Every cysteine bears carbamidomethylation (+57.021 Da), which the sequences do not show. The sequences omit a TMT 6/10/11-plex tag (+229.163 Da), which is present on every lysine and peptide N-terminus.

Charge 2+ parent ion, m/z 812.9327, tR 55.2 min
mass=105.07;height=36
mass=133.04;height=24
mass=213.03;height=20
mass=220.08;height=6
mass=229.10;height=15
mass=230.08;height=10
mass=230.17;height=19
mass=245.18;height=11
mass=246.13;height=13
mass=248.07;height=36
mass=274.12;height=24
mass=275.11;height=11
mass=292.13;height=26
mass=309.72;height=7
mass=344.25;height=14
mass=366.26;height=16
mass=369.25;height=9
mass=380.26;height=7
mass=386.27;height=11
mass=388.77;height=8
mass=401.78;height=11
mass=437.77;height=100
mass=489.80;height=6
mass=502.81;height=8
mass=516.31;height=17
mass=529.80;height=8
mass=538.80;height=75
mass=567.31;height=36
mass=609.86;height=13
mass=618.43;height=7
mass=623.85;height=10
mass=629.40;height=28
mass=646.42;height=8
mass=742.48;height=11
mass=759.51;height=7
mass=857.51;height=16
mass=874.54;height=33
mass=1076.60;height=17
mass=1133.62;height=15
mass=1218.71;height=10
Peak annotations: y2 +CL = 292.13, b1 +R = 386.27, b3 +FL = 646.42, b4 +L = 759.51, b5 +D = 874.54, b7 +SD = 1076.60, b7++ = 538.80, b8 +G = 1133.62, b8++ = 567.31, b9++ +L = 623.85, y2-H2O = 274.12, b2-NH3 = 516.31, b3-NH3 = 629.40, b4-NH3 = 742.48, b5-NH3 = 857.51, b7-H2O++ = 529.80, a3 = 618.43, int. SC-CO = 220.08, int. SC = 248.07, imm C(cam) = 133.04, tag ion = 230.17
Ranked matches: {"RFLLDSDGLSCL": "99%"}
Monoisotopic mass: 1623.8493 Da
Error: +0.9 ppm
Share of listed intensity explained: 57%
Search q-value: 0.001
Protein match: Large ribosomal subunit protein mL46 (Mrpl46, Q9EQI8)
Location: 272-283
Taxon: Mus musculus
Measured neutral mass: 1623.851 Da

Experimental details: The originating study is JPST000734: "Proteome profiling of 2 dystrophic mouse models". The sample originates from Mus musculus. Protease for the digest: trypsin. Which instrument and fragmentation? Q Exactive and HCD.